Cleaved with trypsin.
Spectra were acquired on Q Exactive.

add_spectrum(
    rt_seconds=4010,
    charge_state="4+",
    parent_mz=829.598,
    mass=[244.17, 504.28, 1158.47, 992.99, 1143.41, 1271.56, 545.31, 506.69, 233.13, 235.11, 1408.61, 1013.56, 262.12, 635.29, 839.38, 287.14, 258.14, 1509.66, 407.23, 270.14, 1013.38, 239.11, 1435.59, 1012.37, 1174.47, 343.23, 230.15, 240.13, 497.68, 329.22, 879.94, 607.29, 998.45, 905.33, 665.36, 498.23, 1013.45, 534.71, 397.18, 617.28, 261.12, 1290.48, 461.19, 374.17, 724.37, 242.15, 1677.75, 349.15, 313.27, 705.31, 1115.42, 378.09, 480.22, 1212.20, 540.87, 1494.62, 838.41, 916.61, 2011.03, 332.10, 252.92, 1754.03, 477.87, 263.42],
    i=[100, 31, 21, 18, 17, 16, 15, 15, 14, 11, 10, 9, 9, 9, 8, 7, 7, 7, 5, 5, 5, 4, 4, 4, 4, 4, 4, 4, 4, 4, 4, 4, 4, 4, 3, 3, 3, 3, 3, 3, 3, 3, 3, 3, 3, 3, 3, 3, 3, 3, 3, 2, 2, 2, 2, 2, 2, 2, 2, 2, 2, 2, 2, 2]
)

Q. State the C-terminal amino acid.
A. Lysine, K.

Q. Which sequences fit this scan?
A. SATHTHC[Carbamidomethyl]C[Carbamidomethyl]GMFSFNPATHLC[Carbamidomethyl]C[Carbamidomethyl]NGYPYPK - firm

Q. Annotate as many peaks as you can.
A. [(244.17, "y2"), (407.23, "y3"), (504.28, "y4"), (724.37, "y6"), (838.41, "y7"), (998.45, "y8"), (1158.47, "y9"), (1271.56, "y10"), (1408.61, "y11"), (1509.66, "y12"), (1677.75, "y14"), (839.38, "y14^2"), (1013.45, "y17^2"), (397.18, "b4"), (498.23, "b5"), (635.29, "b6"), (1012.37, "b9"), (506.69, "b9^2"), (1143.41, "b10"), (1290.48, "b11"), (480.22, "b5-H2O"), (617.28, "b6-H2O"), (497.68, "b9-H2O^2"), (607.29, "a6"), (1115.42, "a10"), (233.13, "YP-CO internal"), (235.11, "FS internal"), (239.11, "TH internal"), (261.12, "YP internal"), (262.12, "FN internal"), (270.14, "PAT internal"), (332.10, "C[Carbamidomethyl]NG internal"), (349.15, "SFN internal"), (378.09, "C[Carbamidomethyl]C[Carbamidomethyl]G internal"), (1013.38, "b9+i")]

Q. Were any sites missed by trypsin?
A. Count: 0.

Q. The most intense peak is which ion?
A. That's y2 at m/z 244.17, in other words the last 2 residues (PK), charge 1+.

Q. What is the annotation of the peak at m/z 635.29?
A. m/z 635.29 is labelled b6, which refers to the first 6 residues (SATHTH), charge 1+.

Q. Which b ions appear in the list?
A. b4, b5, b6, b9, b10 and b11.